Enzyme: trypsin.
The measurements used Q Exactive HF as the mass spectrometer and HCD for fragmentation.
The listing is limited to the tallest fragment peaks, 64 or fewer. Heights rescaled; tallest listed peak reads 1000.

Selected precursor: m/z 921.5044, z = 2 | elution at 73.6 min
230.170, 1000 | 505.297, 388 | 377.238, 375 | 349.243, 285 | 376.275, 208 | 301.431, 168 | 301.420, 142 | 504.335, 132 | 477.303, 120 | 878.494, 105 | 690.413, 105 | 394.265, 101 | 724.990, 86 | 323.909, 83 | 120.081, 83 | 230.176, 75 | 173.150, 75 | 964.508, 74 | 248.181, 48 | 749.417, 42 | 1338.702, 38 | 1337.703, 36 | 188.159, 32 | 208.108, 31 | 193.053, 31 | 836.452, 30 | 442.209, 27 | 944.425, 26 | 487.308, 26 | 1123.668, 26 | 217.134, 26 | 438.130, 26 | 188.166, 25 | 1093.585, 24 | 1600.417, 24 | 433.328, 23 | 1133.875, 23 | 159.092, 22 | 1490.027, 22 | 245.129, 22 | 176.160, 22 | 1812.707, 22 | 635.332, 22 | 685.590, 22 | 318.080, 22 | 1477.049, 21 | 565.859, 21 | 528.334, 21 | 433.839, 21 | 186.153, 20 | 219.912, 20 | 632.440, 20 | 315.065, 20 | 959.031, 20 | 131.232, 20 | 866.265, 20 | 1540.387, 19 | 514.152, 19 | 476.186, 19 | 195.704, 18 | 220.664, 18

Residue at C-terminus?
Lysine, K.

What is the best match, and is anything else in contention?
[+229.1629]-FQPFSQSTWQK[+229.1629] [firm, 99%]

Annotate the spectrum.
  120.081 Imm-F
  159.092 Imm-W
  217.134 PF-CO internal
  230.170 cleaved tag
  245.129 PF internal
  349.243 a1
  376.275 y1
  377.238 b1
  477.303 a2
  487.308 y2-NH3
  504.335 y2
  505.297 b2
  690.413 y3
  749.417 b4
  836.452 b5
  878.494 y5
  964.508 b6
  1093.585 y7
  1337.703 y9
  1338.702 y9 13C

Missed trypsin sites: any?
No missed sites.